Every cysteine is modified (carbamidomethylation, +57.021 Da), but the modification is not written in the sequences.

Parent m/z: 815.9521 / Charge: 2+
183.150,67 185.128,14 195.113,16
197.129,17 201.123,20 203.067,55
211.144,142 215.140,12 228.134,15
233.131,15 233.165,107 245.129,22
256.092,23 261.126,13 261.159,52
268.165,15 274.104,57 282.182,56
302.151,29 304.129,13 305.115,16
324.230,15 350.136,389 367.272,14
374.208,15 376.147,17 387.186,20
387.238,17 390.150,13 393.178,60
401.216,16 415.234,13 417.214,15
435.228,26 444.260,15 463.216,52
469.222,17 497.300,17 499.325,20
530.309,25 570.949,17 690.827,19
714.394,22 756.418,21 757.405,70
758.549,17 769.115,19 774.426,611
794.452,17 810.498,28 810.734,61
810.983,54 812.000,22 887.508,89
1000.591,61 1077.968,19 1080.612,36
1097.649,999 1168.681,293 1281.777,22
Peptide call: SDFIAPLIPFGLGAGR
Confidence: 99%
Theoretical neutral mass: 1629.8879 Da; Precursor mass error: +1.1 ppm; Explained intensity: 81%; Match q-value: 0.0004; Neutral mass: 1629.890 Da; Termini: one end was not made by the enzyme; Residues the ladder does not order: S1-D2, P9-F10, G11-R16
Fragment matches: internal PL-CO = 183.15, internal IA = 185.13, b2 = 203.07, internal PL = 211.14, internal GLG = 228.13, internal FI-CO = 233.17, internal PF = 245.13, internal FI = 261.16, internal IAP = 282.18, internal PFG = 302.15, internal PLI = 324.23, b3 = 350.14, internal IPFG = 415.23, a4 = 435.23, y9++ = 444.26, b4 = 463.22, y6 = 530.31, y8-NH3 = 757.41, y8 = 774.43, y9 = 887.51, y10 = 1000.59, y11-NH3 = 1080.61, y11 = 1097.65, y12 = 1168.68, y13 = 1281.78

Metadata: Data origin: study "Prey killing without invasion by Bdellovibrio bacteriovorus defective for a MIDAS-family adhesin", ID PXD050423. Sample details: organism: Escherichia coli prey with Bdellovibrio bacteriovorus predator; strain: B. bacteriovorus HD100 Δbd0875 on E. coli S17-1; material: empty bdelloplasts enriched by Percoll gradient; genotype: predator deletion of bd0875 (MIDAS adhesin). Proteolytic enzyme: trypsin. Instrument: Q Exactive, HCD.